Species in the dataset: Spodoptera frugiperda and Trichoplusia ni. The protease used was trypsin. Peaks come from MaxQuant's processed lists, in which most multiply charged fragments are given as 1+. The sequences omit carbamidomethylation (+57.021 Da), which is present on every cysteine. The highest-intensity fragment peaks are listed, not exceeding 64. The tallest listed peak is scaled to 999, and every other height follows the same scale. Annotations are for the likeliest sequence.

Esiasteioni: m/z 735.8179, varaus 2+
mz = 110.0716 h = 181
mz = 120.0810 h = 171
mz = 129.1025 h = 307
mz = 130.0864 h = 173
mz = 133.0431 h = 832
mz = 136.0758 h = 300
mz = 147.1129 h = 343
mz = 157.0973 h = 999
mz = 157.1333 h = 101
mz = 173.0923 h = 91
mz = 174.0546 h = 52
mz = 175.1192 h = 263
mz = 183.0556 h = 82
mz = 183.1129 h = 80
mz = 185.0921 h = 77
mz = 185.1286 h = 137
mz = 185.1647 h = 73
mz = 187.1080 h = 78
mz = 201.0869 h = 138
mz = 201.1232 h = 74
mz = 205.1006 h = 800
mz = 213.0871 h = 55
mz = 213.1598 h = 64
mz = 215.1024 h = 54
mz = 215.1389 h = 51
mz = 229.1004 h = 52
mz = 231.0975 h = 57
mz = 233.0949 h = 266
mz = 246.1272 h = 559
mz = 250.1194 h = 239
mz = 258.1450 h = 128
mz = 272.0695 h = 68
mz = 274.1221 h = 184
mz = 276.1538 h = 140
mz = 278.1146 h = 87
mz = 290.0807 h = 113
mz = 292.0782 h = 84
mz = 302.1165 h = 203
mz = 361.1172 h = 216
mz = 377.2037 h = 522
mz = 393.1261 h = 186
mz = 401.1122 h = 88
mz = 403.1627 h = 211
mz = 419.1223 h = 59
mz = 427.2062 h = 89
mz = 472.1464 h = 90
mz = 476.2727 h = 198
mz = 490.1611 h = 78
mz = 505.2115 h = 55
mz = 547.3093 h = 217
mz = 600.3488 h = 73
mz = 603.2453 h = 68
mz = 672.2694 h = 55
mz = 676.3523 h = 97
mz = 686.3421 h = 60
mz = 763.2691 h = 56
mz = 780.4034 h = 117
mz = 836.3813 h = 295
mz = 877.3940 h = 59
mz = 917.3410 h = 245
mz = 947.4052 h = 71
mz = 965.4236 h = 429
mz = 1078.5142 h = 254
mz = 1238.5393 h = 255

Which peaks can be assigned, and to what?
129.1025 = y1-H2O; 130.0864 = y1-NH3; 133.0431 = C(cam) immonium; 147.1129 = y1; 205.1006 = a2; 233.0949 = b2; 258.1450 = y2-H2O; 276.1538 = y2; 361.1172 = CEA internal; 377.2037 = y3; 393.1261 = b3; 401.1122 = ECE-H2O internal; 403.1627 = CLE internal; 419.1223 = ECE internal; 476.2727 = y4; 490.1611 = ECEA internal; 547.3093 = y5; 676.3523 = y6; 836.3813 = y7; 947.4052 = y8-H2O; 965.4236 = y8; 1078.5142 = y9; 1238.5393 = y10

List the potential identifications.
1. TMCLECEAVTEK, probability 0.99

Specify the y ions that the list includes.
y1, y2, y3, y4, y5, y6, y7, y8, y9 and y10.

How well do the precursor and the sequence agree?
Theoretical m/z 735.8173; mass error +0.8 ppm.

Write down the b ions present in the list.
b2 and b3.